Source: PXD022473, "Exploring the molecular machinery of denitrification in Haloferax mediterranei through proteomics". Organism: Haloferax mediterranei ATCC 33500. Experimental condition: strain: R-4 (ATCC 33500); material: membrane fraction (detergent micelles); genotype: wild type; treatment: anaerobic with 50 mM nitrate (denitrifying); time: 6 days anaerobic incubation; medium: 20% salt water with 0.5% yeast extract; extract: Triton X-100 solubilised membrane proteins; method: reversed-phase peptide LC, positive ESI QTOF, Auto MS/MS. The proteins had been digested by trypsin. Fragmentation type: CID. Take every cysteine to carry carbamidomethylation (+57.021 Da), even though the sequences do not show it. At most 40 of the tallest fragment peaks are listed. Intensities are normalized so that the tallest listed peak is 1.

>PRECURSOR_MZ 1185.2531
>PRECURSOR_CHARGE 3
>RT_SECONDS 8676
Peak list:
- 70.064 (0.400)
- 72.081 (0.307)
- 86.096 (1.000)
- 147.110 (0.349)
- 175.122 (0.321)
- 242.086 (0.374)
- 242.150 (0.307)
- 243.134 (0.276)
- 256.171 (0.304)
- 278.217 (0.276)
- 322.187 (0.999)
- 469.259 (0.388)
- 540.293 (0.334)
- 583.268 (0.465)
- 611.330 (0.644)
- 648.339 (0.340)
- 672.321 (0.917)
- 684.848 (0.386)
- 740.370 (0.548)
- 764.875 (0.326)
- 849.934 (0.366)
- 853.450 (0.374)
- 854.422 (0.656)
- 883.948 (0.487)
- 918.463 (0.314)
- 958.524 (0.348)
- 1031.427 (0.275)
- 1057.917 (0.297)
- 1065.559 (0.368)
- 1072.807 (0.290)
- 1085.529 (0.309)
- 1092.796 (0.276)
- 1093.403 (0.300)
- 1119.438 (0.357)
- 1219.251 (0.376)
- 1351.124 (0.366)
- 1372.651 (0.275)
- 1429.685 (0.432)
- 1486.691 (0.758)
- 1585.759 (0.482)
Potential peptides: {"ATEDALATVDENLLAGISALVGGESATMLEAAFFR": "highly likely"}
PTMs: none
Molecular formula: C155H249N39O54S
Precursor mass error: -8.0 ppm
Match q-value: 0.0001
Organism: Haloferax mediterranei
Measured neutral mass: 3552.737 Da
Residues the ladder does not order: A1-A7, T8-A19, E24-A26, T27-M28
Fragment ions: 175.12 = y1, 322.19 = y2, 469.26 = y3, 540.29 = y4, 611.33 = y5, 740.37 = y6, 853.45 = y7, 1085.53 = y9, 1372.65 = y12, 1429.69 = y13, 1486.69 = y14, 1585.76 = y15, 849.93 = y16++, 672.32 = b7, 583.27 = b6-H2O, 854.42 = b9-H2O, 242.15 = int LAG, 243.13 = int LE, 72.08 = V immonium, 86.10 = L/I immonium